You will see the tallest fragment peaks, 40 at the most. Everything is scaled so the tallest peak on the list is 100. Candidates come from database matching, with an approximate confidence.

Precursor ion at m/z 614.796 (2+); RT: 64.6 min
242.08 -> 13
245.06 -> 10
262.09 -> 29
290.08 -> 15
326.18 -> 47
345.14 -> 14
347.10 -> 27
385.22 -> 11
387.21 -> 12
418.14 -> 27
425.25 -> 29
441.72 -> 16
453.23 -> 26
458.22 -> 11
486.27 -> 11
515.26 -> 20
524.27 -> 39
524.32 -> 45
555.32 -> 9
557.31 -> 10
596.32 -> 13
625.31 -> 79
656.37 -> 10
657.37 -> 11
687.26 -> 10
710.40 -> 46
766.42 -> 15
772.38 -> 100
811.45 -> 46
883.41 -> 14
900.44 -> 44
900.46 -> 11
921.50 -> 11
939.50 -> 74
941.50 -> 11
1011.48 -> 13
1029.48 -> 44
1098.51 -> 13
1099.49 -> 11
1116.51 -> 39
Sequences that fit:
* DC[Propionamide]GATWVVLGH (99%)
Formula: C54H81N15O16S
Intensity explained: 40%
Source protein: Triosephosphate isomerase (TPI1, P60174)
Precursor neutral mass: 1227.577 Da
Termini: one end was not made by the enzyme
Annotated peaks: a2 262.09 | b2 290.08 | y3 326.18 | b3 347.10 | internal WVV 385.22 | b4 418.14 | y4 425.25 | y5 524.32 | b6-H2O 687.26 | y6 710.40 | y7 811.45 | y9-H2O 921.50 | y9 939.50

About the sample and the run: The material is from Homo sapiens. Proteolysis: trypsin. The instrument in this experiment was timsTOF Pro.